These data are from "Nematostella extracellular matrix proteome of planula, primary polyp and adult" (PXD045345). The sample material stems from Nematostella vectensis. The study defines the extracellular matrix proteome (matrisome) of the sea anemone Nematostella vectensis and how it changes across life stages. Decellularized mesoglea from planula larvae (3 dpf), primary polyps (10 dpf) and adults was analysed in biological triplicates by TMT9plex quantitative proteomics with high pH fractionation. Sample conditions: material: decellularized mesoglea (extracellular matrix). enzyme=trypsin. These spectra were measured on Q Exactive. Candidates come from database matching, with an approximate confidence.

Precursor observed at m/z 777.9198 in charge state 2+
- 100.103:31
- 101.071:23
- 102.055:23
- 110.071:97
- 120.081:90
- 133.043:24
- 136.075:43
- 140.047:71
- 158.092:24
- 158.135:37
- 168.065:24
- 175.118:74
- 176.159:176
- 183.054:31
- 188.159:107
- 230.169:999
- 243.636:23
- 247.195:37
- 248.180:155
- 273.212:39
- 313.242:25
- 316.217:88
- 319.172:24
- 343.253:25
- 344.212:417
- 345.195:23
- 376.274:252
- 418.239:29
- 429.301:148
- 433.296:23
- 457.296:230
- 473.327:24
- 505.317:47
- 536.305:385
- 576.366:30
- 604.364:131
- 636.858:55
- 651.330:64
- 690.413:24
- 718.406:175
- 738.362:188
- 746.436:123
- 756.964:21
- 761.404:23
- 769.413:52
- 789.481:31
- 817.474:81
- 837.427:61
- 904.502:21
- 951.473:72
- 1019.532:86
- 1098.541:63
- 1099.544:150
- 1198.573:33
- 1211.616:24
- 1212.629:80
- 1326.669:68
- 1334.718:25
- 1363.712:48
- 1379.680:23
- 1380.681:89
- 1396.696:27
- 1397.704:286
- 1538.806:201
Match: (tmt)-NLFNVSDC(cam)K(tmt), very high
PTMs: a TMT 6/10/11-plex tag on the N-terminus, carbamidomethylation on C8 and a TMT 6/10/11-plex tag on K9 | Chemical formula: C62[13C]8H113N15[15N]2O20S | Precursor mass error: -1.7 ppm | Explained intensity: 59% | Bond coverage: 8 of 8 | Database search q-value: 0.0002 | Taxon: Nematostella vectensis | Stretches of unproven order: none
Identified fragments:
| m/z | ion |
|---|---|
| 376.27 | y1 |
| 536.31 | y2 |
| 651.33 | y3 |
| 738.36 | y4 |
| 837.43 | y5 |
| 951.47 | y6 |
| 1098.54 | y7 |
| 1211.62 | y8 |
| 344.21 | b1 |
| 457.30 | b2 |
| 604.36 | b3 |
| 718.41 | b4 |
| 817.47 | b5 |
| 904.50 | b6 |
| 1019.53 | b7 |
| 316.22 | a1 |
| 429.30 | a2 |
| 576.37 | a3 |
| 690.41 | a4 |
| 789.48 | a5 |
| 120.08 | F immonium |
| 133.04 | C(cam) immonium |
| 230.17 | whole tag |